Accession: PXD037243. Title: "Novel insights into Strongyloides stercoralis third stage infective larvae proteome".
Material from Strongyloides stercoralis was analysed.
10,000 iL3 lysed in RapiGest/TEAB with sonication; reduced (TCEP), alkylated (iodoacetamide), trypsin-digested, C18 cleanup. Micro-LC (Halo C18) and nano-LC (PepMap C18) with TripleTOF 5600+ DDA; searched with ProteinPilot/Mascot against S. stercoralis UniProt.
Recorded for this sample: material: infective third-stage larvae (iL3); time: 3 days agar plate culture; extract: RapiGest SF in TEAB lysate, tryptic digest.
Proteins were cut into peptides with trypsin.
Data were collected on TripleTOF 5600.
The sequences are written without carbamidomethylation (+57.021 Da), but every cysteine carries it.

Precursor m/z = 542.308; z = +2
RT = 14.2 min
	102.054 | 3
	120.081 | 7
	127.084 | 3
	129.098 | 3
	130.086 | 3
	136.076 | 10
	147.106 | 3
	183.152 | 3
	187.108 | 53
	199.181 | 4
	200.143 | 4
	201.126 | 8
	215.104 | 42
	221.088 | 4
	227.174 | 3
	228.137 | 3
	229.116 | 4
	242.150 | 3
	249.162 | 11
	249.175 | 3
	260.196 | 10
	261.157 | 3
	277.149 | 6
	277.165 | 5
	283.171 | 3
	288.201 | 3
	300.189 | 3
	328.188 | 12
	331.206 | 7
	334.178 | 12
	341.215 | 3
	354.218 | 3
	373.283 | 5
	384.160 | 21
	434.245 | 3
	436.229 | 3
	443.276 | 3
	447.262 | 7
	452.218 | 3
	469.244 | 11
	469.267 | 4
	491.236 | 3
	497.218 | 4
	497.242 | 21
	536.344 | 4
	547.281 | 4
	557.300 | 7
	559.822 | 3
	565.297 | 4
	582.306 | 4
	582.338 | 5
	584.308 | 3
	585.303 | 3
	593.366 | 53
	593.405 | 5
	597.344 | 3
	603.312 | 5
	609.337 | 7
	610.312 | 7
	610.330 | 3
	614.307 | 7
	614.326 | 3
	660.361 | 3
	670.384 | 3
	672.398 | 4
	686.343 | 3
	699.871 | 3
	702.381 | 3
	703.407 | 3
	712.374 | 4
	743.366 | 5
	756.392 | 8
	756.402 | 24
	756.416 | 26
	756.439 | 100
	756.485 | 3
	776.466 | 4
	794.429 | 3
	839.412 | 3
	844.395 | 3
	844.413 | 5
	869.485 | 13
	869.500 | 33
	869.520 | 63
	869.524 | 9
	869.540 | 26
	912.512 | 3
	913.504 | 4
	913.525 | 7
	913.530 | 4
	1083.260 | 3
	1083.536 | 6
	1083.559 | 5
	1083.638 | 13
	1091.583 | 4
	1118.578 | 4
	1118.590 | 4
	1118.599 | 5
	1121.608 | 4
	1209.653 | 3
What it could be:
- DVIYGYIIK, 0.99
Modifications: none | Elemental formula: C53H82N10O14 | Matched intensity: 49% | Taxon: Strongyloides stercoralis | Stretches of unproven order: D1-V2, I8-K9
Peak assignments: y6 756.439 | y7 869.520 | a2 187.108 | y5 593.366 | b2 215.104 | int(IYGY) 497.242 | int(YGY) 384.160 | b3 328.188 | int(IYG) 334.178 | Y immonium 136.076 | y2 260.196 | int(GYII) 447.262 | y3 373.283 | y4 536.344 | int(II-CO) 199.181 | y1-NH3 130.086 | a3 300.189 | int(II) 227.174